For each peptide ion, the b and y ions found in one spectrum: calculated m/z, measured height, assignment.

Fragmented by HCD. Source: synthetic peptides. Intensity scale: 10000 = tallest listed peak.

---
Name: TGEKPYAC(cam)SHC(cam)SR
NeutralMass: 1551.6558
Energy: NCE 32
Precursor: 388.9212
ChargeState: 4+
mz_values: [159.0764,175.1190,262.1510,280.1239,323.6399,379.8237,403.6552,422.1816,422.5220,439.1738,484.5433,520.7054,559.2405,569.2319,633.2794,646.2634,646.2726,806.3032,877.3403,1040.4037]
intensity_values: [1676,1229,324,511,375,810,1193,2520,1093,2230,1841,2610,1240,10000,705,2083,2083,1793,3235,1375]
ion: ["b2","y1","y2","y4 2+","y5 2+","y9 3+","y6 2+","y3","y10 3+","y7 2+","y12 3+","y8 2+","y4","y9 2+","y10 2+","b11 2+","y5","y6","y7","y8"]

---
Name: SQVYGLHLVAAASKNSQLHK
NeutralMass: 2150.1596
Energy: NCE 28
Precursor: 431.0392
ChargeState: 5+
mz_values: [147.1128,216.0979,284.1717,471.2618,478.2296,501.9512,506.7803,539.6459,558.6530,577.8174,613.0075,627.3517,683.8937,726.3893]
intensity_values: [8354,10000,3423,5000,2019,3313,3079,1736,5884,4341,7129,2822,4065,5020]
ion: ["y1","b2","y2","y8 2+","b4","y14 3+","y9 2+","y15 3+","y16 3+","y11 2+","y17 3+","y12 2+","y13 2+","y6"]

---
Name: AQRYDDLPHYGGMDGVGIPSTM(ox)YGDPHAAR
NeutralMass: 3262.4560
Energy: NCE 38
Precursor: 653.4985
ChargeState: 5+
mz_values: [175.1190,200.1030,227.6297,246.1561,276.1561,317.1932,356.2041,362.1803,366.1772,431.7063,440.1997,443.7119,454.2521,480.2327,517.2296,519.2674,548.7621,551.3049,567.7535,611.2695,630.2938,634.2944,658.8046,659.7959,687.3153,723.3533,749.3213,752.8355,838.8597,862.4053,886.4166,888.3939,916.9047,959.4581,1033.4520,1096.5171]
intensity_values: [1451,307,1153,447,3364,1936,449,187,219,270,306,366,1514,631,328,236,2257,10000,377,312,743,931,716,1798,1848,1453,3940,492,3147,3079,1980,499,1273,349,280,904]
ion: ["y1","b2","y4 2+","y2","y5 2+","y3","b3","y7 2+","b9 3+","b7 2+","y12 3+","y8 2+","y4","b8 2+","y9 2+","b4","b9 2+","y5","y10 2+","y11 2+","b10 2+","b5","b11 2+","y12 2+","b12 2+","y7","b6","b13 2+","b15 2+","b7","y8","b16 2+","b17 2+","b8","y9","b9"]

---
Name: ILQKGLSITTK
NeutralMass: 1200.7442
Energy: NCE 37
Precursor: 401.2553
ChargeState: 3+
mz_values: [147.1128,175.1077,227.1754,231.6497,248.1605,349.2082,355.2340,424.2660,462.2922,488.2953,528.3266,540.3504,544.8373,549.3243,653.4344,662.4083,719.4298,740.4665,847.5247,975.5833]
intensity_values: [7295,809,1230,47,7964,10000,356,849,2009,128,128,611,60,4136,63,975,6479,136,3025,79]
ion: ["y1","y3 2+","b2","y4 2+","y2","y3","b3","y8 2+","y4","y9 2+","b10 2+","b5","y10 2+","y5","b6","y6","y7","b7","y8","y9"]

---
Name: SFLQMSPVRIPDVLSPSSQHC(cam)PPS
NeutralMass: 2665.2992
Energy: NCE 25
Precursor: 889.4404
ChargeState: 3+
mz_values: [203.1026,235.1077,300.1554,348.1918,460.1860,476.2504,498.7138,523.7762,542.2299,580.3182,597.2449,607.2908,628.8446,686.3581,694.3229,735.8923,754.3459,792.4343,812.3356,835.9504,884.4767,899.3676,986.9991,996.4203,1030.5151,1046.5452,1083.4524,1096.0354,1104.0675,1159.6293,1160.0647,1184.0829,1196.5365,1216.6067,1295.6049,1371.7090,1470.7773,1507.6846,1583.8615,1670.8934]
intensity_values: [1760,7017,9199,3586,1781,2656,5449,875,2197,561,1033,1813,394,1028,1039,2788,969,1013,751,950,223,894,5273,10000,7778,917,5581,5654,316,2418,2319,428,1609,1243,493,812,1072,950,1025,898]
ion: ["y2","b2","y3","b3","y4","b4","y9 2+","b9 2+","y10 2+","b10 2+","y5","b5","b11 2+","b12 2+","b6","b13 2+","y14 2+","b14 2+","y7","b15 2+","b16 2+","y8","y18 2+","y9","y19 2+","b9","y10","y20 2+","b20 2+","b10","y21 2+","b21 2+","y11","y22 2+","y12","b12","b13","y14","b14","b15"]

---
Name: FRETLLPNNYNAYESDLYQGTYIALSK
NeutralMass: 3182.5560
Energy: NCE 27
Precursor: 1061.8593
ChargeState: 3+
mz_values: [147.1128,234.1448,304.1768,347.2289,418.2660,433.2194,490.7742,531.3501,534.2671,543.2905,572.3058,624.8222,647.3511,681.8437,694.4134,717.3622,760.4352,795.4611,798.8939,852.4825,857.4880,863.4152,875.9304,906.9312,964.4447,971.5309,980.5411,1020.9867,1085.5739,1102.5184,1143.6045,1212.5713,1248.6372,1256.6885,1362.6801,1371.7155,1433.7172,1458.7474,1587.7900,1596.7805,1725.8231,1750.8534,1821.8905,1927.8821,1935.9335]
intensity_values: [502,2240,173,1392,2661,136,102,822,279,212,132,508,1622,289,759,1217,10000,529,287,3362,108,333,62,83,374,521,2428,282,772,100,2773,460,700,799,460,635,793,1212,682,304,177,241,119,73,112]
ion: ["y1","y2","b2","y3","y4","b3","y9 2+","y5","b4","b9 2+","y10 2+","b10 2+","b5","b11 2+","y6","b12 2+","b6","y7","b13 2+","y8","b7","b14 2+","y15 2+","b15 2+","b16 2+","b8","y9","b17 2+","b9","b18 2+","y10","y21 2+","b10","y11","b11","y12","b12","y13","y14","b13","b14","y15","y16","b16","y17"]

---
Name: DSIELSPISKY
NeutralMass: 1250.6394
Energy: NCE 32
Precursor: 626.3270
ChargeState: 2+
mz_values: [182.0812,203.0663,304.1761,310.1761,316.1503,347.6921,397.2082,445.1929,510.2922,525.2975,558.2770,607.3450,645.3090,694.3770,742.3618,807.4611,855.4458,936.5037,942.4778,1049.5878]
intensity_values: [1760,2913,430,3511,2903,296,5854,5112,623,313,753,10000,577,9316,346,7500,154,9106,138,1149]
ion: ["y1","b2","y5 2+","y2","b3","y6 2+","y3","b4","y4","y9 2+","b5","y5","b6","y6","b7","y7","b8","y8","b9","y9"]

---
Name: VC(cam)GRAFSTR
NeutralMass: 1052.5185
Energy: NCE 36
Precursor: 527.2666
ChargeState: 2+
mz_values: [175.1190,260.1064,276.1666,363.1987,397.7170,473.2289,477.7323,510.2671,581.3042,691.3344,879.4141]
intensity_values: [10000,2329,888,1027,2644,1093,2081,3608,6548,1121,1923]
ion: ["y1","b2","y2","y3","y7 2+","b4","y8 2+","y4","y5","b6","b8"]

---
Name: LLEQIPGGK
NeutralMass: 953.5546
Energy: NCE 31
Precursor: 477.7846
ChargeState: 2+
mz_values: [147.1128,204.1343,227.1754,261.1557,358.2085,421.2425,471.2926,484.2766,599.3511,728.3937,841.4778]
intensity_values: [2144,696,2896,1716,10000,341,1425,626,1619,5884,1428]
ion: ["y1","y2","b2","y3","y4","y8 2+","y5","b4","y6","y7","y8"]